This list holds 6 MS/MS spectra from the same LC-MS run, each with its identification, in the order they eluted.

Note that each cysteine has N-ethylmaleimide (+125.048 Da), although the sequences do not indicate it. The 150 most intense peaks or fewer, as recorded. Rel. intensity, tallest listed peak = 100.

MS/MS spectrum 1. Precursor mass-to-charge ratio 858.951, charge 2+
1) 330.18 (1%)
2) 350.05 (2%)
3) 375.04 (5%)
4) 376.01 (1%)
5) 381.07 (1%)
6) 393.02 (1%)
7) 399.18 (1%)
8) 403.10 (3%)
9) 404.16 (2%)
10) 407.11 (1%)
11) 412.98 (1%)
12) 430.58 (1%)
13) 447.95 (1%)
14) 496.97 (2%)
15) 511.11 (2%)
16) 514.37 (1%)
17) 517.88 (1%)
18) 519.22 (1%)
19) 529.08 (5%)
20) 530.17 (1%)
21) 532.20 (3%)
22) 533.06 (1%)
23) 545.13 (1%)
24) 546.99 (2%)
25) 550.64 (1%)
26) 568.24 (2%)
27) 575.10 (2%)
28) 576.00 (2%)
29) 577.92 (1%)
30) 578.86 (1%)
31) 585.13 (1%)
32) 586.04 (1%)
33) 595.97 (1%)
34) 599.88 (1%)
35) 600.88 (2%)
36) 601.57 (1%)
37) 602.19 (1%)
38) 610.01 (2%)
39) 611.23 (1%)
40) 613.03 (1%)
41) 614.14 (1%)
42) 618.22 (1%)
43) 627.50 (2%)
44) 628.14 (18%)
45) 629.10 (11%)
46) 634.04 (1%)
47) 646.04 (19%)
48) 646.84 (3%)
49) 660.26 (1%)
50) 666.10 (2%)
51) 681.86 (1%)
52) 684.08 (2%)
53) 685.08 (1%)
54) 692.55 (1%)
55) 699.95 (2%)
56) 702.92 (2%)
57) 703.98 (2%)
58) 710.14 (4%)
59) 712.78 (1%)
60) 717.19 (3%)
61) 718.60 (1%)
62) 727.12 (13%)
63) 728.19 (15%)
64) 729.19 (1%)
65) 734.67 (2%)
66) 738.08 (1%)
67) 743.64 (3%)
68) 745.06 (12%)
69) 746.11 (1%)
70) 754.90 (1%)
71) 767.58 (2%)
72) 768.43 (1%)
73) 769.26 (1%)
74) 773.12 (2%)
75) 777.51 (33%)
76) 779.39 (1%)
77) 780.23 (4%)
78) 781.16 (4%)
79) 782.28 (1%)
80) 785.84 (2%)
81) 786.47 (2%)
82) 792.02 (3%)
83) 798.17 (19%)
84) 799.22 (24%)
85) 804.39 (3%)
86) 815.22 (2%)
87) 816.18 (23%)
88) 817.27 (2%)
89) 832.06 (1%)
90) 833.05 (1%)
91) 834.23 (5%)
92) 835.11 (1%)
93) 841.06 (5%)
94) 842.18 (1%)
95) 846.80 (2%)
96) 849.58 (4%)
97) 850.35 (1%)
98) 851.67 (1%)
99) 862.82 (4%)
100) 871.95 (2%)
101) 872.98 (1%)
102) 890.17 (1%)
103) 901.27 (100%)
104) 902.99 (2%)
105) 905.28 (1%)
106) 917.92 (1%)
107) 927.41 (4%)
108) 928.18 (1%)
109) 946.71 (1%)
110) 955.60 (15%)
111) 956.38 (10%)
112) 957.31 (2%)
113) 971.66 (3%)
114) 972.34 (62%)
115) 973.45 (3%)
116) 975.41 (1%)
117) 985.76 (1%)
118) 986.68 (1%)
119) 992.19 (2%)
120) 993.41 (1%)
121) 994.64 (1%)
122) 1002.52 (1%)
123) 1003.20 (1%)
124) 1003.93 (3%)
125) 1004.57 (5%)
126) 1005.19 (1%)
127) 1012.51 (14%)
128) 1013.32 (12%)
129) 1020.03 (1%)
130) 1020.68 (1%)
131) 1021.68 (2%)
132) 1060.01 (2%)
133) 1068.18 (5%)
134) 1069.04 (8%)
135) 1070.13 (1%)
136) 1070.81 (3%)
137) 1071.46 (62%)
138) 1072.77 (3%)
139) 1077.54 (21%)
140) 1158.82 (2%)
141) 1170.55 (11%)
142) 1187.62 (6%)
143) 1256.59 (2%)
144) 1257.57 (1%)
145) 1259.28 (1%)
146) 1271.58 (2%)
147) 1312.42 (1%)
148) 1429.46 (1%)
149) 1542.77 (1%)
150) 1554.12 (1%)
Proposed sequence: VMTNTVVAPGSDSAVLR
ID confidence: 99%
Modifications: none
Calculated mass: 1715.8876 Da
Cleavages seen: 6 of 16
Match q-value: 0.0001
Assigned peaks: 804.39 y8, 901.27 y9, 972.34 y10, 1071.46 y11, 1170.55 y12, 743.64 y15(2+), 546.99 b5, 646.04 b6, 745.06 b7, 816.18 b8, 529.08 b5-H2O, 628.14 b6-H2O, 727.12 b7-H2O, 728.19 b7-NH3, 798.17 b8-H2O, 799.22 b8-NH3, 717.19 a7, 530.17 b5-H2O M+1, 646.84 b6 M+1, 729.19 b7-NH3 M+1, 746.11 b7 M+1, 817.27 b8 M+1, 973.45 y10 M+1

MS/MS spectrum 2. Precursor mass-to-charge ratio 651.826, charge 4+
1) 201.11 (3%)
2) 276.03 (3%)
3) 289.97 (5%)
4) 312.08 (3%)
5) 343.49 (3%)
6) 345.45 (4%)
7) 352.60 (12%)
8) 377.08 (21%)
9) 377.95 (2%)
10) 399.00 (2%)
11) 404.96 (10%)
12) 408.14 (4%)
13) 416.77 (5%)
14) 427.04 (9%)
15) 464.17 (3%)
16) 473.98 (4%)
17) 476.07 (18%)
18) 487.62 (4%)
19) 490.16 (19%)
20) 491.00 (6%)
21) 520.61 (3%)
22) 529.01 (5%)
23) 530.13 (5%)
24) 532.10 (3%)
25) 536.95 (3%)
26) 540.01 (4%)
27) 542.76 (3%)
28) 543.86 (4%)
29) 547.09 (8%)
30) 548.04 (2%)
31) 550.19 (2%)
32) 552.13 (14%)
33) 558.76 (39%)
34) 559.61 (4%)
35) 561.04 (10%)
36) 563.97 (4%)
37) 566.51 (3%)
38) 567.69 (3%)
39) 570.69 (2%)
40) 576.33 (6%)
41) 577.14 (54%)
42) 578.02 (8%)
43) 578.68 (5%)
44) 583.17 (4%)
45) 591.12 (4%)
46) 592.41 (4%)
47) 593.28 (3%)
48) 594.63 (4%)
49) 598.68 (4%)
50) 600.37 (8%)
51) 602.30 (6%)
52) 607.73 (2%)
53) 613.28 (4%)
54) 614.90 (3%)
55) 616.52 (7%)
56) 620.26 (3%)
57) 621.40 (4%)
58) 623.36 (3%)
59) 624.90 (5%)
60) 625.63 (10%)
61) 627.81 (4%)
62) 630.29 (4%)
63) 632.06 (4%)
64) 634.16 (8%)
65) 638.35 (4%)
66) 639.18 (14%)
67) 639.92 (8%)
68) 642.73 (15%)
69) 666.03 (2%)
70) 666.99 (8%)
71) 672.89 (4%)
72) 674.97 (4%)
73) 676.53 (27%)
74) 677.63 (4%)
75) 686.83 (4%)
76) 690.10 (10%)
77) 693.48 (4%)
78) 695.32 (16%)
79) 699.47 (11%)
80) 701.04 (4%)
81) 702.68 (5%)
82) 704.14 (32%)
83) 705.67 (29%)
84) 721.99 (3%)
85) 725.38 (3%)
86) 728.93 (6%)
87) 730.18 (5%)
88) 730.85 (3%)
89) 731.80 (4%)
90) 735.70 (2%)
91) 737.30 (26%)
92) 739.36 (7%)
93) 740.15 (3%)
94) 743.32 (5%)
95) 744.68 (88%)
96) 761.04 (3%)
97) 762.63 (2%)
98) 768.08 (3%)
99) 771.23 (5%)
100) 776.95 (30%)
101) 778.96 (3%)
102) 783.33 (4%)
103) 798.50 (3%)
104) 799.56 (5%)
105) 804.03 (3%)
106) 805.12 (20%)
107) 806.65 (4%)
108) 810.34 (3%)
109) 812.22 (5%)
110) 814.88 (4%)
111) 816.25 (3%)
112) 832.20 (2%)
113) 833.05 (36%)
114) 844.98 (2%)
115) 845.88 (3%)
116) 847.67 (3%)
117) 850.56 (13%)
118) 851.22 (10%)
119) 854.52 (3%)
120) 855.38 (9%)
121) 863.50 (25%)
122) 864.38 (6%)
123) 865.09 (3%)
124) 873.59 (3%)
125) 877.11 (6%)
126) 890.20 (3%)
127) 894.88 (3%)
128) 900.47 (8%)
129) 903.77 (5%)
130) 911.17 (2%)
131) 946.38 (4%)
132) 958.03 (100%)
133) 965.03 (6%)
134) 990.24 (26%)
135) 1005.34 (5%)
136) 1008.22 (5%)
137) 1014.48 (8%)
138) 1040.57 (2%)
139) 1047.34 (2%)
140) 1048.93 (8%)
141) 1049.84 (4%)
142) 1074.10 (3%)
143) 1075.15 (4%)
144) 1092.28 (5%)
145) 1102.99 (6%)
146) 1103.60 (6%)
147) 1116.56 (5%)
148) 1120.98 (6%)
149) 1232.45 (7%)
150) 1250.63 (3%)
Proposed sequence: KFEVGRDDQDAAGVPDVDISITTR
ID confidence: 99%
Modifications: none
Calculated mass: 2603.2827 Da
Cleavages seen: 12 of 23
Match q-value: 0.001
Assigned peaks: 377.08 y3, 490.16 y4, 577.14 y5, 558.76 y10(2+), 404.96 b3, 561.04 b5, 832.20 b7, 666.99 b12(2+), 695.32 b13(2+), 744.68 b14(2+), 850.56 b16(2+), 900.47 b17(2+), 958.03 b18(2+), 639.18 b18(3+), 705.67 b20(3+), 776.95 y22(3+) or b22(3+), 377.95 y3 M+1, 491.00 y4 M+1, 578.02 y5 M+1

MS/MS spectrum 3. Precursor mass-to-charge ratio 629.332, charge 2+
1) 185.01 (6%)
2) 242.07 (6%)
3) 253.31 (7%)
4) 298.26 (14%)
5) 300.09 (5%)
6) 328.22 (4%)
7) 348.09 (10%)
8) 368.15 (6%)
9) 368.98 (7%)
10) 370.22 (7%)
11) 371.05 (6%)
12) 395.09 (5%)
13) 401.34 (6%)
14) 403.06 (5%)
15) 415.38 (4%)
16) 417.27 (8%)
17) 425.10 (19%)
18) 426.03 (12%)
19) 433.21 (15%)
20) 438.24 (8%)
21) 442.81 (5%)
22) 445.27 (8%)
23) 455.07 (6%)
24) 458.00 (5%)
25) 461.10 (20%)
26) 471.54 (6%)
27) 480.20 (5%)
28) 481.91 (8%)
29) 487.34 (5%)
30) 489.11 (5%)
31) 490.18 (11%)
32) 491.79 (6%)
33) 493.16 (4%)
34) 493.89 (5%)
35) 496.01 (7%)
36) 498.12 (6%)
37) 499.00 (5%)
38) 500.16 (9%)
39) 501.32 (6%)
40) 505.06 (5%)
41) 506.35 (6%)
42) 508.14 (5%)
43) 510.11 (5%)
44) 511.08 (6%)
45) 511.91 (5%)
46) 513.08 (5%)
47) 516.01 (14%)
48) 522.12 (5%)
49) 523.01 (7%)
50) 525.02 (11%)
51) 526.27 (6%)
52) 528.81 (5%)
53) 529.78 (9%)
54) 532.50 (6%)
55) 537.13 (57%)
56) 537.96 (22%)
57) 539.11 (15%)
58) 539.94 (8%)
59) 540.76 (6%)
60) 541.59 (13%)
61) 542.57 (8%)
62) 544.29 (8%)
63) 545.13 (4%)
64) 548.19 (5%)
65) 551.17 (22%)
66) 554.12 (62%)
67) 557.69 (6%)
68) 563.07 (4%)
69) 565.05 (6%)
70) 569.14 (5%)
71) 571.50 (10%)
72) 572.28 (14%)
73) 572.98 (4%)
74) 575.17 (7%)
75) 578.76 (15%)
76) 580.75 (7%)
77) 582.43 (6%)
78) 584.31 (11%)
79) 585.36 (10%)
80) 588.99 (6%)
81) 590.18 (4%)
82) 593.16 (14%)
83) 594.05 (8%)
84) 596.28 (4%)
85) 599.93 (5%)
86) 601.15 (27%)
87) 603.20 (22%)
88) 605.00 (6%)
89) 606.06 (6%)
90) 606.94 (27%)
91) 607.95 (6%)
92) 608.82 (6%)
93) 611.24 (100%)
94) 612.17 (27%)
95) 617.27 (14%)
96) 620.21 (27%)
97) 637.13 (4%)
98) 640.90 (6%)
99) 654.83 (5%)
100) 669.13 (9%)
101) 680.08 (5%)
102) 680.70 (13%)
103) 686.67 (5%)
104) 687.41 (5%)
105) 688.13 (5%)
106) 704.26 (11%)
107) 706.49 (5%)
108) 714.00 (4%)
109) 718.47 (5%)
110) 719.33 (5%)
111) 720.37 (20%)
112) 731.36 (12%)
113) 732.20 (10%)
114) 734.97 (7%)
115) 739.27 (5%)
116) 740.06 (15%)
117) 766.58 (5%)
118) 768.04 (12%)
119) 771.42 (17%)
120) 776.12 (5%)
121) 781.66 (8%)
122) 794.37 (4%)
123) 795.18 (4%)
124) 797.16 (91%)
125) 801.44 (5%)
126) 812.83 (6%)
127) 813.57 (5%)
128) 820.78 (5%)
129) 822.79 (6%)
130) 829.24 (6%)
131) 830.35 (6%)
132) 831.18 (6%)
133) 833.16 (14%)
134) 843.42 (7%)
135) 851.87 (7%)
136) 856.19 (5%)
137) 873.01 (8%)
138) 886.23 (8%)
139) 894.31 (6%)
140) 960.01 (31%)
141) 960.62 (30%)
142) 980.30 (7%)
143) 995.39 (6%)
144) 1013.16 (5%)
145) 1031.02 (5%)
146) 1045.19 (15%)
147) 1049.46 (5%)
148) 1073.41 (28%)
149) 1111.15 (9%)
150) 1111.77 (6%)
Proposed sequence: LALYGADYLMK
ID confidence: 99%
Modifications: none
Calculated mass: 1256.6475 Da
Cleavages seen: 7 of 10
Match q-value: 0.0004
Assigned peaks: 554.12 y4, 669.13 y5, 740.06 y6, 797.16 y7, 960.01 y8, 1073.41 y9, 537.13 y9(2+), 185.01 b2, 298.26 b3, 461.10 b4, 704.26 b7, 980.30 b9, 500.16 b5-H2O, 433.21 a4, 620.21 parent-H2O(2+)

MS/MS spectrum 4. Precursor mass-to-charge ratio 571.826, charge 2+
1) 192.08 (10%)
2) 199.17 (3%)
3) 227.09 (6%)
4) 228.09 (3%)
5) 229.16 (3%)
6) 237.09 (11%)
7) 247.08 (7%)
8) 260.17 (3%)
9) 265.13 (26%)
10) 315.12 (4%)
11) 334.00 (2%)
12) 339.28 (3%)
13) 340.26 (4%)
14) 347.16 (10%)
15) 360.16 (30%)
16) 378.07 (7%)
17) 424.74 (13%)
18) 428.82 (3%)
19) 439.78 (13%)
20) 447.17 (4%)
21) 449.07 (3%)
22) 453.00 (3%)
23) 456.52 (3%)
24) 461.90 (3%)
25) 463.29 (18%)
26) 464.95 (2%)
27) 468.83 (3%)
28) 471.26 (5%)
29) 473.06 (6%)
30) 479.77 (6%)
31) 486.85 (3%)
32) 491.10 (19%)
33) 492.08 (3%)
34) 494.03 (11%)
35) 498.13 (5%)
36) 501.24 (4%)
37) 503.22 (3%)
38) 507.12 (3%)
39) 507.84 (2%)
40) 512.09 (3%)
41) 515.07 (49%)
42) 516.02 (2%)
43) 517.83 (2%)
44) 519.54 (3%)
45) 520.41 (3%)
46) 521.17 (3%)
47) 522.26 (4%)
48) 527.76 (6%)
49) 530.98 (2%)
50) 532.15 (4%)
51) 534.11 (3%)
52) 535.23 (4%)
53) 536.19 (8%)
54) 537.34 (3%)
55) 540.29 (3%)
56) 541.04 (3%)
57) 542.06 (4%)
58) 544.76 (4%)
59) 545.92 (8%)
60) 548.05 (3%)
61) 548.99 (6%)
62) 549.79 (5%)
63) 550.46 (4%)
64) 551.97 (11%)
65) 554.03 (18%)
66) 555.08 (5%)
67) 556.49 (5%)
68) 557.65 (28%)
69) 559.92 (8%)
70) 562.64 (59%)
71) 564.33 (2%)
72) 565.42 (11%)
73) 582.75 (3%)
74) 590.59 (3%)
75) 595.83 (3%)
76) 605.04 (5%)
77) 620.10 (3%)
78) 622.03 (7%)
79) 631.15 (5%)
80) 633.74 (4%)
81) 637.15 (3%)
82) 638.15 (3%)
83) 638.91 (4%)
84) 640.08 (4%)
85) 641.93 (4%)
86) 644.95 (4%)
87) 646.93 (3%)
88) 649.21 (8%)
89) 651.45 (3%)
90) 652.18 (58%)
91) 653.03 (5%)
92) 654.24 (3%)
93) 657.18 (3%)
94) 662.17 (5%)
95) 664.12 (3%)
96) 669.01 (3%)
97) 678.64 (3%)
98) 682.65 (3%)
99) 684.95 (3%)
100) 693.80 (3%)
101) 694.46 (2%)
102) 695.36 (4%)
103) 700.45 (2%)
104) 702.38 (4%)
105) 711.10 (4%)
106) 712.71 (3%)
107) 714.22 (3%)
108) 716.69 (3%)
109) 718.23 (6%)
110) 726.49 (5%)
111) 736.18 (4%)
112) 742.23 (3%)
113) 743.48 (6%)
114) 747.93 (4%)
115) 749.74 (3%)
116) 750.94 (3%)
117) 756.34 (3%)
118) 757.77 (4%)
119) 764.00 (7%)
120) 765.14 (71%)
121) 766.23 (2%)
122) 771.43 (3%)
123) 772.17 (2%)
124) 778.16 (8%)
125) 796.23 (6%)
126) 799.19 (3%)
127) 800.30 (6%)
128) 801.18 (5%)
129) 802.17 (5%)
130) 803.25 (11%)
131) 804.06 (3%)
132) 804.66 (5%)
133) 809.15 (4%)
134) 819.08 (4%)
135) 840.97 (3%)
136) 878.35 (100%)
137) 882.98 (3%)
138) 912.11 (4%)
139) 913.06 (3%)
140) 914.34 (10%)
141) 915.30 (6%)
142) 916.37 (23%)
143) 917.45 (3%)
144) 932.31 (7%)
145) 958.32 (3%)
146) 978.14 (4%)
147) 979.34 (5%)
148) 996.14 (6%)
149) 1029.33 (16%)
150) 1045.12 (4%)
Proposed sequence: YTIISAFSIK
ID confidence: 99%
Modifications: none
Calculated mass: 1141.6383 Da
Cleavages seen: 6 of 9
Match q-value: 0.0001
Assigned peaks: 347.16 y3, 494.03 y4, 565.42 y5, 652.18 y6, 765.14 y7, 878.35 y8, 439.78 y8(2+), 265.13 b2, 378.07 b3, 491.10 b4, 649.21 b6, 796.23 b7, 360.16 b3-H2O, 778.16 b7-H2O, 237.09 a2, 463.29 a4, 562.64 parent-H2O(2+), 492.08 b4 M+1, 653.03 y6 M+1, 766.23 y7 M+1

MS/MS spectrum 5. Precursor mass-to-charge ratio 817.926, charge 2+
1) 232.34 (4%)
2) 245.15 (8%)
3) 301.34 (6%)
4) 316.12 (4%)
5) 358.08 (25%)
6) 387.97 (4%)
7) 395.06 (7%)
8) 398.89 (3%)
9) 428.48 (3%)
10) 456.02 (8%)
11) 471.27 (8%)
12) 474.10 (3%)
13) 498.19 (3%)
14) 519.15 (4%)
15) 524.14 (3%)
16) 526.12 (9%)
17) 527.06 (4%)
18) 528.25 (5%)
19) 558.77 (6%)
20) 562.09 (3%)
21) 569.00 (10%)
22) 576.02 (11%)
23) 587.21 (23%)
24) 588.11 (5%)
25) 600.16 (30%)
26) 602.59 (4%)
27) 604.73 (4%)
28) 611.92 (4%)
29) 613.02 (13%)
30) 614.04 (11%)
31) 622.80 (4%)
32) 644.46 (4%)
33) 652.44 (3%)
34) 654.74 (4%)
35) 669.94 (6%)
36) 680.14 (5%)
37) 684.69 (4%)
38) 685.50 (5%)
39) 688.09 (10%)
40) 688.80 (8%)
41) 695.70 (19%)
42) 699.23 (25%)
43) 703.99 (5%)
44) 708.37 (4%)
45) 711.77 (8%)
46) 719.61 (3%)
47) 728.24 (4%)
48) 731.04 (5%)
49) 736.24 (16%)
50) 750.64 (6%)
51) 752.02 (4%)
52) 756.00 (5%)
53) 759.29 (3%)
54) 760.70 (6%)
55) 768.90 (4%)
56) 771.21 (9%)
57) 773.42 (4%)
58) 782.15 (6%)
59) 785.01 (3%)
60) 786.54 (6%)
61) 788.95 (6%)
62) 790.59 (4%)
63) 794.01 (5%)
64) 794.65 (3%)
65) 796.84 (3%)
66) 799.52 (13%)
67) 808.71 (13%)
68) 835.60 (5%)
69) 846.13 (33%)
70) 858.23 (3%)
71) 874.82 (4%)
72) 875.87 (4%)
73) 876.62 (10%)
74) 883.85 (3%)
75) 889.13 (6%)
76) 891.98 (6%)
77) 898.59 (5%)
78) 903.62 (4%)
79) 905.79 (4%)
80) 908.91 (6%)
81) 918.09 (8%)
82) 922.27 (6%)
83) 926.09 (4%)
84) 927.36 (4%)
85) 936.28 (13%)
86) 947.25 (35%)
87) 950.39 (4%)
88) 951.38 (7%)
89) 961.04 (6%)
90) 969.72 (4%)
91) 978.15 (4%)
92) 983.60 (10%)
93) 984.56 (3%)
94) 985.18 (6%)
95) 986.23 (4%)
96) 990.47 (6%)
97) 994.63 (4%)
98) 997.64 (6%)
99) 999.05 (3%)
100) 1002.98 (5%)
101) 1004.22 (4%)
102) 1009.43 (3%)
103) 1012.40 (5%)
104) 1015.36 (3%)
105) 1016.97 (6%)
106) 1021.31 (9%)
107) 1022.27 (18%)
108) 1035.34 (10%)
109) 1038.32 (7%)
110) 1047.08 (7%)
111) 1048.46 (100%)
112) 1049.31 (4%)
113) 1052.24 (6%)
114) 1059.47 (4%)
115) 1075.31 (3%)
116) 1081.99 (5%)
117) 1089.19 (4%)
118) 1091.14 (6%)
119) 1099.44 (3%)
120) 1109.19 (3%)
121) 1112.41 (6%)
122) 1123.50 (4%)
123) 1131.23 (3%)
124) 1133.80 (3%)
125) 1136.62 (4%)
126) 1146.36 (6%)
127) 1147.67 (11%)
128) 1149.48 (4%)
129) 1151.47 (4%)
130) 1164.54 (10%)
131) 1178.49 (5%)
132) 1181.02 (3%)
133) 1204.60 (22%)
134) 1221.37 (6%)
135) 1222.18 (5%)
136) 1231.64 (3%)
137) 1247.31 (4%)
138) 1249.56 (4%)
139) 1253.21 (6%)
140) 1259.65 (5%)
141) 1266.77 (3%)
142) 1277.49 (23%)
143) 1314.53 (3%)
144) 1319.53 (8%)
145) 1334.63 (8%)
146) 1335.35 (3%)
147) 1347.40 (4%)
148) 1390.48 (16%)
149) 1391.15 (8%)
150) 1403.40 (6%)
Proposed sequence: MIADGVTTFVEIGPGK
ID confidence: 99%
Modifications: none
Calculated mass: 1633.8385 Da
Cleavages seen: 12 of 15
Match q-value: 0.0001
Assigned peaks: 358.08 y4, 471.27 y5, 600.16 y6, 699.23 y7, 846.13 y8, 947.25 y9, 1048.46 y10, 1147.67 y11, 1204.60 y12, 1319.53 y13, 1390.48 y14, 695.70 y14(2+), 316.12 b3, 587.21 b6, 688.09 b7, 936.28 b9, 1035.34 b10, 1164.54 b11, 1277.49 b12, 1334.63 b13, 569.00 b6-H2O, 771.21 b8-H2O, 1146.36 b11-H2O, 808.71 parent-H2O(2+), 588.11 b6 M+1, 1049.31 y10 M+1

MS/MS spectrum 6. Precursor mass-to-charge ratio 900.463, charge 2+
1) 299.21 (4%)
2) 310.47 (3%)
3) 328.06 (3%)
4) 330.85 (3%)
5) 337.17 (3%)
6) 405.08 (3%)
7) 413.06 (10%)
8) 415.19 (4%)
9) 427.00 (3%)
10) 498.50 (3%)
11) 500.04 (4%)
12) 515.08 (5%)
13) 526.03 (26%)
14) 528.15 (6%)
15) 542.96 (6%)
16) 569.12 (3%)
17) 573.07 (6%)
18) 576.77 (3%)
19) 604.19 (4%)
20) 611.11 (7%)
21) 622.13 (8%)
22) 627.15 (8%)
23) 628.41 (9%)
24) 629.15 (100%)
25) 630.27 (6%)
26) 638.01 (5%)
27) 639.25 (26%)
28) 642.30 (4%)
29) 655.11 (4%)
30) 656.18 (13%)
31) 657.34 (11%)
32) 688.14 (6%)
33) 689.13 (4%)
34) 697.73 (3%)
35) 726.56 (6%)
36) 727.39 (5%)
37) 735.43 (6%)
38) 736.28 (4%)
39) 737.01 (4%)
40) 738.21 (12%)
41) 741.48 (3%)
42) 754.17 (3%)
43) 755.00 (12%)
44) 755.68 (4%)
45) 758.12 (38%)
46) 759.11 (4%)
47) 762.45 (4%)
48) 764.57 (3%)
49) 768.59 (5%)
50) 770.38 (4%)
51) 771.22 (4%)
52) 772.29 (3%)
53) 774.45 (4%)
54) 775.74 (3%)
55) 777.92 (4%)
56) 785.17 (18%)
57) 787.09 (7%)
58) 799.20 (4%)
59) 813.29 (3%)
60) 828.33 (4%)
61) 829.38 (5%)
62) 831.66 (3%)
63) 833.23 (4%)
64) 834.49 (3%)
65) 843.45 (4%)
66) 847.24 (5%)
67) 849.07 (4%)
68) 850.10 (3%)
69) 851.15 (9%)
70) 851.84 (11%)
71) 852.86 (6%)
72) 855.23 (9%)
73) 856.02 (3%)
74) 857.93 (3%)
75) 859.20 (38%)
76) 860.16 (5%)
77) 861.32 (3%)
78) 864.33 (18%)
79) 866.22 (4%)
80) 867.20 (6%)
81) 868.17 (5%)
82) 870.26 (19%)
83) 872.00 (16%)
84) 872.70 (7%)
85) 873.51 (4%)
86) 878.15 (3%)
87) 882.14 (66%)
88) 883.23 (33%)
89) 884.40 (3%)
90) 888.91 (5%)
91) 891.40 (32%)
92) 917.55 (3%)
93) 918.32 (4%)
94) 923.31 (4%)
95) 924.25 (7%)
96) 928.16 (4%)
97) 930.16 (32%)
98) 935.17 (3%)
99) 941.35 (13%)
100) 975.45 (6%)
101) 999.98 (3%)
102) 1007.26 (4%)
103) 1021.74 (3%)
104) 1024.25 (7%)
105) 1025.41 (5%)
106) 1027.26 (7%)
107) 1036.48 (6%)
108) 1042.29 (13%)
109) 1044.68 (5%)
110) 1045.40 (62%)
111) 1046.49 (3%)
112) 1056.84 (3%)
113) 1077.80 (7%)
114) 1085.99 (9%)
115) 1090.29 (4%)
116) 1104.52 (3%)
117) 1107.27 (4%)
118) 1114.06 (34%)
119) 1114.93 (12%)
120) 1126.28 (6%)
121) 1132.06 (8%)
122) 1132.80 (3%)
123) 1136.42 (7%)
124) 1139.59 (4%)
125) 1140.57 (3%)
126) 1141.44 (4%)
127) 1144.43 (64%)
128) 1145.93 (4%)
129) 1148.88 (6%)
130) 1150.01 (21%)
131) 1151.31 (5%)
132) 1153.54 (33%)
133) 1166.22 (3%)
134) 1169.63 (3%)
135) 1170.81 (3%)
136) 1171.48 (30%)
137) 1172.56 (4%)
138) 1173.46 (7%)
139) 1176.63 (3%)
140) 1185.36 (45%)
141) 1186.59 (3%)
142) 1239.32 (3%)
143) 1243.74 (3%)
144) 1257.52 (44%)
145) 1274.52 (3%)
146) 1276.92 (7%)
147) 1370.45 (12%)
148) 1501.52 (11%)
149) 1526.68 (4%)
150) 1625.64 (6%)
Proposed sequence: QGIMLIVDATEPEEVR
ID confidence: 99%
Modifications: none
Calculated mass: 1798.9135 Da
Cleavages seen: 11 of 15
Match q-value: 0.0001
Assigned peaks: 629.15 y5, 758.12 y6, 859.20 y7, 930.16 y8, 1045.40 y9, 1144.43 y10, 1257.52 y11, 1370.45 y12, 1501.52 y13, 656.18 b6, 755.00 b7, 870.26 b8, 941.35 b9, 1042.29 b10, 1171.48 b11, 1526.68 b14, 1625.64 b15, 611.11 y5-H2O, 1027.26 y9-H2O, 413.06 b4-NH3, 526.03 b5-NH3, 639.25 b6-NH3, 738.21 b7-NH3, 923.31 b9-H2O, 1153.54 b11-H2O, 891.40 parent-H2O(2+), 630.27 y5 M+1, 759.11 y6 M+1, 860.16 y7 M+1, 1046.49 y9 M+1, 1172.56 b11 M+1

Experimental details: Enzymatic digestion was performed using trypsin. For these measurements the instrument was Orbitrap Fusion Lumos and fragmentation was done by CID. Fragment tolerance: 0.5 m/z.